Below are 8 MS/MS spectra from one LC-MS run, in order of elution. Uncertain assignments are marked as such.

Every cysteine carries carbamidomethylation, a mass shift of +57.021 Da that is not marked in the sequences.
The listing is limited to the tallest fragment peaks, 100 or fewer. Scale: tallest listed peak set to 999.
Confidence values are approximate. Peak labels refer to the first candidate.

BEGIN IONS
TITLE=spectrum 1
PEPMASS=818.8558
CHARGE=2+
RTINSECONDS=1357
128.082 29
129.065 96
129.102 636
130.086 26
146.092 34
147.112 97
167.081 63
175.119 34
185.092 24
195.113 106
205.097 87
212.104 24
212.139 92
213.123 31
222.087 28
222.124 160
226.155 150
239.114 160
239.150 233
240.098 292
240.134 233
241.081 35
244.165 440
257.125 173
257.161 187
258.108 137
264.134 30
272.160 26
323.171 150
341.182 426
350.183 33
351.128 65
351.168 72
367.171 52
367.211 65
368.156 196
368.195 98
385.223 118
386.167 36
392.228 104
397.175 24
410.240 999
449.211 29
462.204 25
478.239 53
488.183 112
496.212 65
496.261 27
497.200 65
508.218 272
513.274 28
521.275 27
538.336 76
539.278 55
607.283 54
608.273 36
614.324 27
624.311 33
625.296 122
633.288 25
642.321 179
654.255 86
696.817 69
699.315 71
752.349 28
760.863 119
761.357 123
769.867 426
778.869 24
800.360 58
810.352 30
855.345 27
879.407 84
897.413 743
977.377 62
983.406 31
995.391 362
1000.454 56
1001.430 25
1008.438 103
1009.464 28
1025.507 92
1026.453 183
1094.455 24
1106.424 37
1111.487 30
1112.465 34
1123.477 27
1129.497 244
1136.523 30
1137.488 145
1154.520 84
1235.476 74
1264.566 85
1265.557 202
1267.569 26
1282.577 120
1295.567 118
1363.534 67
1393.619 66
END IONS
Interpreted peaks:
- 147.112: y1 +K
- 244.165: y2 +P
- 508.218: y4 +PS[+79.9663]
- 995.391: y8
- 257.161: b2 +KQ
- 385.223: b3 +Q
- 513.274: b4 +Q
- 642.321: b5 +E
- 1000.454: b8 +PTC
- 1129.497: b9 +E
- 129.102: y1-H2O
- 130.086: y1-NH3
- 226.155: y2-H2O
- 410.240: y4-H3PO4
- 539.278: y5-H3PO4
- 699.315: y6-H3PO4
- 800.360: y7-H3PO4
- 897.413: y8-H3PO4
- 977.377: y8-H2O
- 449.211: y8-H3PO4²⁺
- 1026.453: y9-H3PO4
- 1106.424: y9-H2O
- 1154.520: y10-H3PO4
- 1235.476: y10-NH3
- 1282.577: y11-H3PO4
- 1363.534: y11-NH3
- 239.150: b2-H2O
- 240.134: b2-NH3
- 367.211: b3-H2O
- 368.195: b3-NH3
- 624.311: b5-H2O
- 625.296: b5-NH3
- 1111.487: b9-H2O
- 1112.465: b9-NH3
- 1295.567: b11-H3PO4
- 696.817: b12-H3PO4²⁺
- 614.324: a5
- 769.867: p-H3PO4²⁺
- 240.098: int QE-H2O
- 257.125: int QQ
- 258.108: int QE
- 368.156: int QQE-H2O
- 386.167: int QQE
- 488.183: int EPTC
Ranked matches:
* KQQQEPTCEPS[+79.9663]PK	0.99
Monoisotopic mass: 1635.6964 Da | Matched intensity: 67% | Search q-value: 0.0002 | Order not shown by the fragments: K1-Q2, P6-C8, P10-S11

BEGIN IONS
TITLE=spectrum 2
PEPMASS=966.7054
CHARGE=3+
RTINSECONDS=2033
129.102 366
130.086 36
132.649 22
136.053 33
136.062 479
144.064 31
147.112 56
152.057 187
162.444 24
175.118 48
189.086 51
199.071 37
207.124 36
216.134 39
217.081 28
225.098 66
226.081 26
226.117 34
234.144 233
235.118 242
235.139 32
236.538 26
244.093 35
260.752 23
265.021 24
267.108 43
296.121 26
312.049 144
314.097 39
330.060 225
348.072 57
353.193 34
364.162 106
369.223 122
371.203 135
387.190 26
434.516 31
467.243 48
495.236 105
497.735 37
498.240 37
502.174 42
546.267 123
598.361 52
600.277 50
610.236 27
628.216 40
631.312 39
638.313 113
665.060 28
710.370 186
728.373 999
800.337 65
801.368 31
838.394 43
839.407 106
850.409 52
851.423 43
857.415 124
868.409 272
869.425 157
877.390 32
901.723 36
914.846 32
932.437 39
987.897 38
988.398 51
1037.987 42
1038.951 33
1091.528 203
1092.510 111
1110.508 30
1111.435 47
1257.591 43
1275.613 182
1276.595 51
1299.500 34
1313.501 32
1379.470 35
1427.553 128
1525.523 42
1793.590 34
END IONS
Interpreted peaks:
- 147.112: y1 +K
- 234.144: y2 +S
- 371.203: y3 +H
- 631.312: y5 +PY
- 728.373: y6 +P
- 857.415: y7 +E
- 497.735: y8²⁺ +H
- 1091.528: y9 +P
- 546.267: y9²⁺
- 1275.613: y11 +PS
- 638.313: y11²⁺
- 1037.987: y18²⁺
- 217.081: b2 +DT
- 129.102: y1-H2O
- 130.086: y1-NH3
- 216.134: y2-H2O
- 353.193: y3-H2O
- 710.370: y6-H2O
- 839.407: y7-H2O
- 1257.591: y11-H2O
- 199.071: b2-H2O
- 314.097: b3-H2O
- 502.174: b5-H3PO4
- 1525.523: b14-H3PO4
- 189.086: a2
- 207.124: int PH-CO
- 225.098: int HS
- 226.117: int QP
- 235.118: int PH
- 267.108: int HE
- 364.162: int PHE
- 495.236: int PPYH
- 498.240: y8²⁺ isotope
Ranked matches:
* DTDS[+79.9663]TGS[+79.9663]PDRDGMQPSPHEPPYHSK	0.75
* DTDST[+79.9663]GS[+79.9663]PDRDGMQPSPHEPPYHSK	0.20
* DT[+79.9663]DSTGS[+79.9663]PDRDGMQPSPHEPPYHSK	0.05

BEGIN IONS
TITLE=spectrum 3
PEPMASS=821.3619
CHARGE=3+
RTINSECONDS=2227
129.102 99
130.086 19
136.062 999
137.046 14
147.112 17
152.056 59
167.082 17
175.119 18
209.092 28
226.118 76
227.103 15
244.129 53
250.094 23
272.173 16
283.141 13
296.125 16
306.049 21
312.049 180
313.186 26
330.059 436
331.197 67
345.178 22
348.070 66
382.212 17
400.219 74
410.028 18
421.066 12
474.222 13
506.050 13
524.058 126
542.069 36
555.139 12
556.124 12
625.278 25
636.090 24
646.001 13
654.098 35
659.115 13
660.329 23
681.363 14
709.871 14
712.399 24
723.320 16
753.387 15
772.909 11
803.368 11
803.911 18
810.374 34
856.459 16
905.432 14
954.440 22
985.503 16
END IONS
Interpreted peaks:
- 147.112: y1 +K
- 331.197: y3 +PS
- 810.374: y7
- 954.440: y9 +GS
- 244.129: b2 +DK
- 345.178: b3 +T
- 474.222: b4 +E
- 660.329: b6 +SV
- 905.432: b9 +TSG
- 129.102: y1-H2O
- 130.086: y1-NH3
- 313.186: y3-H2O
- 400.219: y4-H3PO4
- 712.399: y7-H3PO4
- 856.459: y9-H3PO4
- 985.503: y10-H3PO4
- 625.278: y12-H3PO4²⁺
- 226.118: b2-H2O
- 227.103: b2-NH3
Ranked matches:
* DKTESVTSGPLS[+79.9663]PEGSPSKS[+79.9663]PSK	0.95
Monoisotopic mass: 2461.0663 Da | Matched intensity: 22% | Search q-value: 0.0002 | Order not shown by the fragments: D1-K2, S5-V6, T7-G9, P10-E14, G15-S16, P17-S20, P21-S22

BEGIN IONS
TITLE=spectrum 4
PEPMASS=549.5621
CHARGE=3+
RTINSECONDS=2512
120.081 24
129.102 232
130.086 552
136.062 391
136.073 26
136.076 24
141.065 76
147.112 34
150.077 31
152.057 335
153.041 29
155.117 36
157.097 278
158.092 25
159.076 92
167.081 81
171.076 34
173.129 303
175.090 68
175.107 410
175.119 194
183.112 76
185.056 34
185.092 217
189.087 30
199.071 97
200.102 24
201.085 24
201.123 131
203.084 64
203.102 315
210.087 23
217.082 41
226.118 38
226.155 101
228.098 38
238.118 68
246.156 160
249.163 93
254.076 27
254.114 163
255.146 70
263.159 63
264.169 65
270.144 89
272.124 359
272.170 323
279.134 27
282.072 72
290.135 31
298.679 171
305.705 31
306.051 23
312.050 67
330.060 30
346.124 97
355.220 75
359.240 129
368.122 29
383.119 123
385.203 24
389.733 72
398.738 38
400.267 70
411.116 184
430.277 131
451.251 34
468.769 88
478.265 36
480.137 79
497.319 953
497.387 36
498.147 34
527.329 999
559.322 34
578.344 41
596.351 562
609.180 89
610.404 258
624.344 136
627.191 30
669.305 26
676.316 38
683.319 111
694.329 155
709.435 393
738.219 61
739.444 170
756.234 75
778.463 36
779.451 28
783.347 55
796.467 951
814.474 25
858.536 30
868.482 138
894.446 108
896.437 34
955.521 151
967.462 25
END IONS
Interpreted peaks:
- 175.119: y1 +R
- 272.170: y2 +P
- 400.267: y3 +K
- 497.319: y4 +P
- 249.163: y4²⁺
- 610.404: y5 +L
- 305.705: y5²⁺
- 739.444: y6 +E
- 868.482: y7 +E
- 955.521: y8 +S
- 478.265: y8²⁺
- 158.092: y1-NH3
- 255.146: y2-NH3
- 183.112: b2-H3PO4
- 368.122: a3
Ranked matches:
* IS[+79.9663]DS[+79.9663]ESEELPKPR	0.99
Monoisotopic mass: 1645.6638 Da | Matched intensity: 19% | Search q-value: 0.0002 | Order not shown by the fragments: I1-E5

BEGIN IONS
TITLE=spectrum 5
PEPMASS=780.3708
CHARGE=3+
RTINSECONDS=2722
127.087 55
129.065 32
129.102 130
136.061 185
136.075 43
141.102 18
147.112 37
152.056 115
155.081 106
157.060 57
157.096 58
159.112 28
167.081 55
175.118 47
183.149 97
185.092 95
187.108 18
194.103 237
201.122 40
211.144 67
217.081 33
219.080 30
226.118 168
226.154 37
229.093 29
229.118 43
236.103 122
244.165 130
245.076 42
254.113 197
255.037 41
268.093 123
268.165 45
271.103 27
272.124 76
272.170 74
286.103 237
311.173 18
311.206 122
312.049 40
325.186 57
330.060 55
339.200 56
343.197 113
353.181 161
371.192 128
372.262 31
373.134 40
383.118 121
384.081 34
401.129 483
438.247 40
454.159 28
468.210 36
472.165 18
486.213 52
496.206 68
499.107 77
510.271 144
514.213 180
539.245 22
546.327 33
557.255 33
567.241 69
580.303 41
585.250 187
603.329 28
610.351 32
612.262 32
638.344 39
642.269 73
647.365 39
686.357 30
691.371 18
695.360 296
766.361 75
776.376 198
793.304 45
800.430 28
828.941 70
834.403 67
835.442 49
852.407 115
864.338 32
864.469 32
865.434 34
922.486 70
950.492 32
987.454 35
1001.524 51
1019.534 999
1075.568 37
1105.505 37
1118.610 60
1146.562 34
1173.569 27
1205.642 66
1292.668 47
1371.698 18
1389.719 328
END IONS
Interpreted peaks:
- 147.112: y1 +K
- 244.165: y2 +P
- 372.262: y3 +K
- 546.327: y5 +SS
- 647.365: y6 +T
- 835.442: y8 +ST
- 922.486: y9 +S
- 1019.534: y10 +P
- 510.271: y10²⁺
- 1118.610: y11 +V
- 1205.642: y12 +S
- 603.329: y12²⁺
- 1292.668: y13 +S
- 1389.719: y14 +P
- 695.360: y14²⁺
- 800.430: y16²⁺ +PL
- 828.941: y17²⁺ +G
- 864.469: y18²⁺ +A
- 255.037: b2 +S[+79.9663]S
- 384.081: b3 +E
- 499.107: b4 +D
- 129.102: y1-H2O
- 226.154: y2-H2O
- 1001.524: y10-H2O
- 1371.698: y14-H2O
- 686.357: y14-H2O²⁺
- 157.060: b2-H3PO4
- 286.103: b3-H3PO4
- 401.129: b4-H3PO4
- 514.213: b5-H3PO4
- 585.250: b6-H3PO4
- 642.269: b7-H3PO4
- 852.407: b9-H3PO4
- 127.087: int GP-CO
- 129.065: int AG
- 155.081: int GP
- 157.096: int PS-CO
- 159.112: int SV-CO
- 167.081: int PS-H2O
- 183.149: int PL-CO
- 185.092: int PS
- 187.108: int SV
- 201.122: int DL-CO
- 211.144: int PL
- 217.081: int SE
- 226.118: int AGP
- 229.118: int DL
- 245.076: int ED
- 254.113: int PSS-H2O
- 268.165: int GPL
- 272.124: int PSS
- 339.200: int LAGP
- 371.192: int PSSV
Ranked matches:
* S[+79.9663]SEDLAGPLPSSVPSSTTSSKPK	0.55
* SS[+79.9663]EDLAGPLPSSVPSSTTSSKPK	0.45

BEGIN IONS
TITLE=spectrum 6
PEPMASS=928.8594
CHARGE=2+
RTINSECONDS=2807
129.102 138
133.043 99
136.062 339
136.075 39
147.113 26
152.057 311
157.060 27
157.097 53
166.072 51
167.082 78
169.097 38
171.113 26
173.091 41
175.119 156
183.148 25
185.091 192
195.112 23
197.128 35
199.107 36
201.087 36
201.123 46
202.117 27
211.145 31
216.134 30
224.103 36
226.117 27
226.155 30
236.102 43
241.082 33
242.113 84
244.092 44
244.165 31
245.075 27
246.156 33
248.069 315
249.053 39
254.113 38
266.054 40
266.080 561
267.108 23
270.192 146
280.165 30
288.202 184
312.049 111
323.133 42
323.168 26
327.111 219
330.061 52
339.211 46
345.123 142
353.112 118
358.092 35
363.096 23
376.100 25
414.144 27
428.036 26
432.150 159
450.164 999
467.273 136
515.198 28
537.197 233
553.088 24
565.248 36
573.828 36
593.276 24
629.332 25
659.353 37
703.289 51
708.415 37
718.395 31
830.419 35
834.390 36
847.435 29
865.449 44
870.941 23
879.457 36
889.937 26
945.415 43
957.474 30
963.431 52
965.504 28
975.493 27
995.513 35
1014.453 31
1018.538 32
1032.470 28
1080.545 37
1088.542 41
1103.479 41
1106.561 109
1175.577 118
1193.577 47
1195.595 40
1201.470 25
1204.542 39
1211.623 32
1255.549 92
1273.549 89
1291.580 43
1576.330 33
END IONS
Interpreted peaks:
- 266.080: y2 +CS
- 353.112: y3 +S
- 450.164: y4 +P
- 537.197: y5 +S
- 270.192: b2 +RL
- 565.248: b4 +S[+79.9663]Q
- 248.069: y2-H2O
- 432.150: y4-H2O
- 339.211: b3-H3PO4
- 467.273: b4-H3PO4
- 834.390: b7-H3PO4
- 963.431: b8-H3PO4
- 1201.470: b10-H2O
- 327.111: int PSC-H2O
- 345.123: int PSC
- 133.043: Imm-C(cam)
Ranked matches:
* RLS[+79.9663]QSS[+79.9663]LESATSPSCS	0.45
* RLS[+79.9663]QS[+79.9663]SLESATSPSCS	0.40
* RLS[+79.9663]QSSLES[+79.9663]ATSPSCS	0.05

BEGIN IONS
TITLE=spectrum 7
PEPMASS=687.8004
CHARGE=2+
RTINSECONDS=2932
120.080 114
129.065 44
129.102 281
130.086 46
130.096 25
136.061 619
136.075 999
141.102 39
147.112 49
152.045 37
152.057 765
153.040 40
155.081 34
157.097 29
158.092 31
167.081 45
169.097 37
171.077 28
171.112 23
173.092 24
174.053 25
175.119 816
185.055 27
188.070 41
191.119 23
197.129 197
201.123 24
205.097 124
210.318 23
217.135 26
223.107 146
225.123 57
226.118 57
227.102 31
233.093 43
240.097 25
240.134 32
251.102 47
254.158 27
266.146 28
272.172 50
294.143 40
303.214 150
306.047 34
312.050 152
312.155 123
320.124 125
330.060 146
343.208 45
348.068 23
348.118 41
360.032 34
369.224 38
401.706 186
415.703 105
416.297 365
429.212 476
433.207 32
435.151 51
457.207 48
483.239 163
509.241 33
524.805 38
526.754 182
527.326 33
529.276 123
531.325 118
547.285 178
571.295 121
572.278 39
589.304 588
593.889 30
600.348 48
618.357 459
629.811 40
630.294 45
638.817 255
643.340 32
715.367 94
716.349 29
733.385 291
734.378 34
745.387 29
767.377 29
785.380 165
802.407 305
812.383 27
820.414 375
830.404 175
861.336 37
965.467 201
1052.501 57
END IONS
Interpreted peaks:
- 175.119: y1 +R
- 303.214: y2 +K
- 416.297: y3 +L
- 531.325: y4 +D
- 618.357: y5 +S
- 733.385: y6 +D
- 225.123: b2 +[-17.0265]-QL
- 312.155: b3 +S
- 158.092: y1-NH3
- 600.348: y5-H2O
- 715.367: y6-H2O
- 802.407: y7-H3PO4
- 401.706: y7-H3PO4²⁺
- 965.467: y8-H3PO4
- 483.239: y8-H3PO4²⁺
- 1052.501: y9-H3PO4
- 526.754: y9-H3PO4²⁺
- 294.143: b3-H2O
- 457.207: b4-H2O
- 197.129: a2
- 638.817: p-H3PO4²⁺
- 201.123: int LS
- 223.107: int SY-CO
- 233.093: int SY-H2O
- 251.102: int SY
- 136.075: Imm-Y
Ranked matches:
* [-17.0265]-QLSYS[+79.9663]DSDLKR	0.99
Monoisotopic mass: 1373.5864 Da | Matched intensity: 46% | Order not shown by the fragments: Q1-L2, Y4-S5

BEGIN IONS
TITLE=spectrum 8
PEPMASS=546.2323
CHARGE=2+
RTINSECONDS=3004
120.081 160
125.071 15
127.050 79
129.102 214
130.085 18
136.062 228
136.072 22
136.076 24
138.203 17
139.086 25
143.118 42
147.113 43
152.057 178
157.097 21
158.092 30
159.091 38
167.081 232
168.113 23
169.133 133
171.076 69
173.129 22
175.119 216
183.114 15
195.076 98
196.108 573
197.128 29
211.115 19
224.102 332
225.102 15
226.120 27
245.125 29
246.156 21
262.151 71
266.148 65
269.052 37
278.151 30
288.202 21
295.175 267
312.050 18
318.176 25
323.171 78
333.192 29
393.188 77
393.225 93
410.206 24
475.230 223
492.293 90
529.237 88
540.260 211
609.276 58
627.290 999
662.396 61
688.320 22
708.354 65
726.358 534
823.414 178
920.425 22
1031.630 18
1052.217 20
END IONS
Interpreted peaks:
- 175.119: y1 +R
- 262.151: y2 +S
- 393.188: y3 +M
- 540.260: y4 +F
- 627.290: y5 +S
- 726.358: y6 +V
- 823.414: y7 +P
- 269.052: b2 +TS[+79.9663]
- 158.092: y1-NH3
- 245.125: y2-NH3
- 609.276: y5-H2O
- 708.354: y6-H2O
- 171.076: b2-H3PO4
- 169.133: int PV-CO
- 197.128: int PV
- 120.081: Imm-F
Ranked matches:
* TS[+79.9663]PVSFMSR	0.90
* T[+79.9663]SPVSFMSR	0.05
Monoisotopic mass: 1090.4518 Da | Matched intensity: 45% | Order not shown by the fragments: T1-S2

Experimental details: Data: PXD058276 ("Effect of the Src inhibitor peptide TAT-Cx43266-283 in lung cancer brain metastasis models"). Organism: Mus musculus. The study tests whether the Src inhibitor peptide TAT-Cx43266-283 acts against lung cancer brain metastasis, using cancer stem cells from the murine LLC lung cancer line in vitro and as intracranial implants in immunocompetent mice. Phosphoproteomics of cells or brain tumour tissue was used to find signalling pathways changed by the peptide. Sample details: extract: phosphopeptides (titanium dioxide enrichment). Protein cleavage by trypsin. The mass spectrometer used for acquisition was Q Exactive.